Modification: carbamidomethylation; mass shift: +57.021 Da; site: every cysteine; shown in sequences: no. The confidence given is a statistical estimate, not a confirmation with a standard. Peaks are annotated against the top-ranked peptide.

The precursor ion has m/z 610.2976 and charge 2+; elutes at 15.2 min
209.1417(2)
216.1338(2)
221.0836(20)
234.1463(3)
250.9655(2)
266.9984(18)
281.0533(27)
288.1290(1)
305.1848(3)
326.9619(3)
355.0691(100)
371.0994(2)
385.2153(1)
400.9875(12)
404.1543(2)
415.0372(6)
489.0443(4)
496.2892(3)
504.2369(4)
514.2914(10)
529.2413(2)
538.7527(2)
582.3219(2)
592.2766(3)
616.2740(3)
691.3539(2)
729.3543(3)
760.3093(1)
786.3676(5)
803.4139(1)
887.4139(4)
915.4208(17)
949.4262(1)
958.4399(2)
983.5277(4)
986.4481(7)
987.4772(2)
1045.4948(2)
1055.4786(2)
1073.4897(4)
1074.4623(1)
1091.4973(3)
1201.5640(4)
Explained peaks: y2 = 234.1463, y3 = 305.1848, y7 = 691.3539, b4 = 529.2413, b5 = 616.2740, b6 = 729.3543, b7 = 786.3676, b8 = 915.4208, b9 = 986.4481, b10 = 1073.4897, y2-H2O = 216.1338, b10-H2O = 1055.4786, a10 = 1045.4948
Matches:
  NREESLGEASK | secure, 99%
Mods: none
Formula: C48H82N16O21
Calculated mass: 1218.5840 Da
Backbone bonds with an ion: 7 of 10
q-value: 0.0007
Neutral mass: 1218.581 Da
Order not fixed by the main ion series: N1-E4

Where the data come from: The specimen is from Oncorhynchus mykiss. Experimental condition: material: posterior intestinal mucosa; treatment: mock exposure (sterile tryptic soya broth); time: 3 days post exposure; extract: FASP tryptic digest. Digestion protease: trypsin. Analysis was carried out on TripleTOF 5600.